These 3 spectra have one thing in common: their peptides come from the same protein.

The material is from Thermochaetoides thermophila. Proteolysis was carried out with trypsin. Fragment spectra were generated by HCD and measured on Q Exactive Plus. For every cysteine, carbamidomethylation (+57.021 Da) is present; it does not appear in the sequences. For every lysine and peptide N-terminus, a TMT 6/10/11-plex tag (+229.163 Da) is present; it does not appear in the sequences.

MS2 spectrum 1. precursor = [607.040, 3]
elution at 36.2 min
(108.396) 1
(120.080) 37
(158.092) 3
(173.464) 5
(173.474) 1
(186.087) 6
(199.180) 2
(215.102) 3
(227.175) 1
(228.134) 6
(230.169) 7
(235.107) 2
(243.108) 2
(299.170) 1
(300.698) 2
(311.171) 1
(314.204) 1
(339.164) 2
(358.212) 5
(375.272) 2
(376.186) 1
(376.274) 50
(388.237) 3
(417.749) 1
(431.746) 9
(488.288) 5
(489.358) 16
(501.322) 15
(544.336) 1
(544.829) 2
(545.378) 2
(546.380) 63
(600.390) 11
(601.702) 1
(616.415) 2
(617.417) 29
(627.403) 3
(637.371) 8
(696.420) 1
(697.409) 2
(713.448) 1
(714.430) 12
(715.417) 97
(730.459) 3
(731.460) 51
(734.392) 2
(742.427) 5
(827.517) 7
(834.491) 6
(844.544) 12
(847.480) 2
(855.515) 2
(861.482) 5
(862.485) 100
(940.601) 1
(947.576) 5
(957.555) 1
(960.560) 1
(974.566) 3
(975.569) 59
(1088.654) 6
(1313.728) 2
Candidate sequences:
#1 SALVDFLINAGIK	0.99
Peaks accounted for: 120.080 -> imm. F | 158.092 -> internal NA-CO | 186.087 -> internal NA | 199.180 -> internal LI-CO | 215.102 -> internal VD | 227.175 -> internal LI | 228.134 -> internal IN | 230.169 -> cleaved tag | 243.108 -> internal NAG | 299.170 -> internal INA | 300.698 -> y(4)-NH3(2+) | 376.186 -> internal DFL | 376.274 -> y(1) | 388.237 -> b(2) | 488.288 -> internal FLIN | 489.358 -> y(2) | 501.322 -> b(3) | 544.336 -> y(8)-NH3(2+) | 546.380 -> y(3) | 600.390 -> b(4) | 617.417 -> y(4) | 697.409 -> b(5)-H2O | 714.430 -> y(5)-NH3 | 715.417 -> b(5) | 731.460 -> y(5) | 827.517 -> y(6)-NH3 | 834.491 -> a(6) | 844.544 -> y(6) | 862.485 -> b(6) | 940.601 -> y(7)-NH3 | 947.576 -> a(7) | 957.555 -> b(7)-H2O | 975.569 -> b(7) | 1088.654 -> b(8) | 1313.728 -> b(11)-NH3

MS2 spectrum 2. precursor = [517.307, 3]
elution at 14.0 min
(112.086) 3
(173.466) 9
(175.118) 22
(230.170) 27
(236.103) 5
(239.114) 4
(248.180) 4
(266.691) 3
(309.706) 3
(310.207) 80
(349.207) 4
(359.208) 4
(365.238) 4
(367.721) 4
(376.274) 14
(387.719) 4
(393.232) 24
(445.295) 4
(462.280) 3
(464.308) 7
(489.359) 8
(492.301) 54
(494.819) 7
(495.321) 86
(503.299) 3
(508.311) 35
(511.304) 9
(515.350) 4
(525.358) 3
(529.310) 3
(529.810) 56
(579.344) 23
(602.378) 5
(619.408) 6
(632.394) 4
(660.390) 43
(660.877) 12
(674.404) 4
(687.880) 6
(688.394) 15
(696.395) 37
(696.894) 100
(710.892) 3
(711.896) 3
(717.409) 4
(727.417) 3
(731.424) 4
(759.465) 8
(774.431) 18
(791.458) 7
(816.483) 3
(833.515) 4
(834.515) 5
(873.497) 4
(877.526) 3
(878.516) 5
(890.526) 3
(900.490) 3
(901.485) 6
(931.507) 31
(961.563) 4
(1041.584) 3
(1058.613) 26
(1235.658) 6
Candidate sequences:
#1 YVPAVGDSKR	0.99
Peaks accounted for: 112.086 -> imm. R-NH3 | 175.118 -> y(1) | 230.170 -> cleaved tag | 266.691 -> y(2)(2+) | 310.207 -> y(3)(2+) | 359.208 -> y(4)-NH3(2+) | 365.238 -> a(1) | 367.721 -> y(4)(2+) | 387.719 -> y(5)-NH3(2+) | 393.232 -> b(1) | 445.295 -> internal SK | 464.308 -> a(2) | 492.301 -> b(2) | 511.304 -> parent-H2O(3+) | 515.350 -> y(2)-NH3 | 529.810 -> y(8)(2+) | 579.344 -> y(9)(2+) | 602.378 -> y(3)-NH3 | 619.408 -> y(3) | 632.394 -> a(4) | 660.390 -> b(4) | 688.394 -> b(9)(2+) | 717.409 -> y(4)-NH3 | 759.465 -> b(5) | 774.431 -> y(5)-NH3 | 791.458 -> y(5) | 816.483 -> b(6) | 873.497 -> y(6)-NH3 | 890.526 -> y(6) | 931.507 -> b(7) | 961.563 -> y(7) | 1041.584 -> y(8)-NH3 | 1058.613 -> y(8)

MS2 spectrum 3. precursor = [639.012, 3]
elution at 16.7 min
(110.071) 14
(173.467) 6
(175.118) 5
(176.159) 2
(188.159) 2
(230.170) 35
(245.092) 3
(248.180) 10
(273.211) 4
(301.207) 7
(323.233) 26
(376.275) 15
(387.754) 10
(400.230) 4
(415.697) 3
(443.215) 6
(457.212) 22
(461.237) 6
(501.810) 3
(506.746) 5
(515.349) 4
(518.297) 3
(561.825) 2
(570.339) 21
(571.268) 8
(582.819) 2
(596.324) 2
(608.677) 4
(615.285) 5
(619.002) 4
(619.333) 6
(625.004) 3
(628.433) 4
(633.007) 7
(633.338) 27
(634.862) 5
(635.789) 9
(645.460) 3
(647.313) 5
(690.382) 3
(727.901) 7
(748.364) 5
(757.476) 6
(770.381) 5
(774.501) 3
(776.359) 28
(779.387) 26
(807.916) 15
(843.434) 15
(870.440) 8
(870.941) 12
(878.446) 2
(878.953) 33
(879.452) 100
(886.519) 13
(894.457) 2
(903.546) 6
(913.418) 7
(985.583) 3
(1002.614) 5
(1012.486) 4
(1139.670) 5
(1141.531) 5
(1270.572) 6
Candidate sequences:
#1 ACWEHVEEIRK	0.99
Peaks accounted for: 110.071 -> imm. H | 230.170 -> cleaved tag | 273.211 -> a(1) | 301.207 -> b(1) | 323.233 -> y(3)(2+) | 376.275 -> y(1) | 387.754 -> y(4)(2+) | 457.212 -> b(5)(2+) | 461.237 -> b(2) | 501.810 -> y(6)(2+) | 506.746 -> b(6)(2+) | 515.349 -> y(2)-NH3 | 561.825 -> y(7)-NH3(2+) | 570.339 -> y(7)(2+) | 571.268 -> b(7)(2+) | 628.433 -> y(3)-NH3 | 633.007 -> parent-H2O(3+) | 633.338 -> parent-NH3(3+) | 634.862 -> y(8)(2+) | 635.789 -> b(8)(2+) | 645.460 -> y(3) | 647.313 -> b(3) | 727.901 -> y(9)(2+) | 748.364 -> a(4) | 757.476 -> y(4)-NH3 | 770.381 -> b(10)(2+) | 774.501 -> y(4) | 776.359 -> b(4) | 807.916 -> y(10)(2+) | 886.519 -> y(5)-NH3 | 903.546 -> y(5) | 913.418 -> b(5) | 985.583 -> y(6)-NH3 | 1002.614 -> y(6) | 1012.486 -> b(6) | 1139.670 -> y(7) | 1141.531 -> b(7) | 1270.572 -> b(8)

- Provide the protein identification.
  inositol-3-phosphate synthase (CTHT_0052500, G0SDP4, Chaetomium thermophilum).

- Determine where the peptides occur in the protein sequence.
  ACWEHVEEIRK (237-247), SALVDFLINAGIK (352-364), YVPAVGDSKR (424-433).

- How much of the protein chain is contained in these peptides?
  The covered part amounts to 34 of 552 residues (6%).